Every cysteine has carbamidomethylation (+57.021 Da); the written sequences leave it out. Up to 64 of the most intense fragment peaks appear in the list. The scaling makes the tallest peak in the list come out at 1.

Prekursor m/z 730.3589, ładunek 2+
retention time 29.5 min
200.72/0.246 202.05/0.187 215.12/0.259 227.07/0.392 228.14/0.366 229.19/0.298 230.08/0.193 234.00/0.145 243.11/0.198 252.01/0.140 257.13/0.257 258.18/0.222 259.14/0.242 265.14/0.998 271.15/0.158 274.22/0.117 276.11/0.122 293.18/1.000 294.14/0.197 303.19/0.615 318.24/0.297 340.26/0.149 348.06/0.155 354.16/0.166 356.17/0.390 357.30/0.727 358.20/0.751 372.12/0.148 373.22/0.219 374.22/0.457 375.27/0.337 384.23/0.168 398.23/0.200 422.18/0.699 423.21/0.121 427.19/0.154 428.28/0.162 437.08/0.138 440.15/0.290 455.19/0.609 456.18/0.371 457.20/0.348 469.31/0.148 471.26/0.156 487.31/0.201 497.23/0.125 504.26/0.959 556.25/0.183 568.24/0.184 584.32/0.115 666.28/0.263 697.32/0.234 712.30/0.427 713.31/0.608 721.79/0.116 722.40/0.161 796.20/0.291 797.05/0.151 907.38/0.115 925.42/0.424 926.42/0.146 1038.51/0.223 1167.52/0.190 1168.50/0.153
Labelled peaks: {"y3": 318.24, "y4": 455.19, "y5": 568.24, "y6": 697.32, "y7": 796.20, "y8": 925.42, "y9": 1038.51, "y10": 1167.52, "y10²⁺": 584.32, "b2": 293.18, "b3": 422.18, "y8-H2O": 907.38, "a2": 265.14, "b3 13C": 423.21, "y7 13C": 797.05, "y8 13C": 926.42, "y10 13C": 1168.50}
Likeliest peptide: YEEIEVEIHNGK, secure, 99%
Calculated monoisotopic mass: 1458.6991 Da
Share of listed intensity explained: 31%
Taxon: Bacillus subtilis
Precursor neutral mass: 1458.703 Da

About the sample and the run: This one is from Bacillus subtilis subsp. subtilis NCIB 3610 = ATCC 6051 = DSM 10. Cleavage enzyme: trypsin. Precursors were fragmented using HCD. Fragments were measured at unit resolution, so match them within 0.5 m/z.